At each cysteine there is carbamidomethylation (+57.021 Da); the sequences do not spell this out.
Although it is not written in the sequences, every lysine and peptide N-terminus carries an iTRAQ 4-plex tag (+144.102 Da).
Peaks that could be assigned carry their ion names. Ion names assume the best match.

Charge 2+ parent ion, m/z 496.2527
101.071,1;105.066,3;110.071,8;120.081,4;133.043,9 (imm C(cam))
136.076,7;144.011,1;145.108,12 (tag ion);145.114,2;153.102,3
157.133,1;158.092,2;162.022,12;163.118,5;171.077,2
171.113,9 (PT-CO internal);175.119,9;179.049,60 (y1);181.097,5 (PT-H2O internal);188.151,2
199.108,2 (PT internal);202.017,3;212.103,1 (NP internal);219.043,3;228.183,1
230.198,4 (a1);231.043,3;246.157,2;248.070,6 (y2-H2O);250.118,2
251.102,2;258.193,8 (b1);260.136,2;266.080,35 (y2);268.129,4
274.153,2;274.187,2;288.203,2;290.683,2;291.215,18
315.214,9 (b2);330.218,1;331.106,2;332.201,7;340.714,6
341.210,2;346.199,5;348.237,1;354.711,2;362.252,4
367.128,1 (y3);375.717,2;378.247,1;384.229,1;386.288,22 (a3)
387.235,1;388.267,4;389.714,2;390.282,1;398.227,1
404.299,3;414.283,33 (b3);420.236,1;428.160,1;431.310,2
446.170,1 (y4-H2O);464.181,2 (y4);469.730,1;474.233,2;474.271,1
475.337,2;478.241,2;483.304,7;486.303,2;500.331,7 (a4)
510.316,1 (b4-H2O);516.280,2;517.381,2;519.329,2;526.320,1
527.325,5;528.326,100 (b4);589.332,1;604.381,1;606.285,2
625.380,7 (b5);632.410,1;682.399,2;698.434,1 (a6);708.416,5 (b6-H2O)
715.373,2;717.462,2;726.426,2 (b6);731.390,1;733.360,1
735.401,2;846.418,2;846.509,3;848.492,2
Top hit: LGVNPTSC (99%)
Modified residues: only the fixed ones
Elemental formula: C38[13C]3H70N11[15N]O14S
Theoretical neutral mass: 990.4926 Da
Matched intensity: 62%
Cleavages seen: 7 of 7
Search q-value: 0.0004
Taxon: Mus musculus
Measured neutral mass: 990.491 Da

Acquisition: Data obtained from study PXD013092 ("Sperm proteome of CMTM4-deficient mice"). In terms of species, the sample is from Mus musculus. Sample conditions: material: sperm; itraq mix: Cmtm4 knockout and wild type. The protease here was trypsin. Mass spectrometer used: Q Exactive.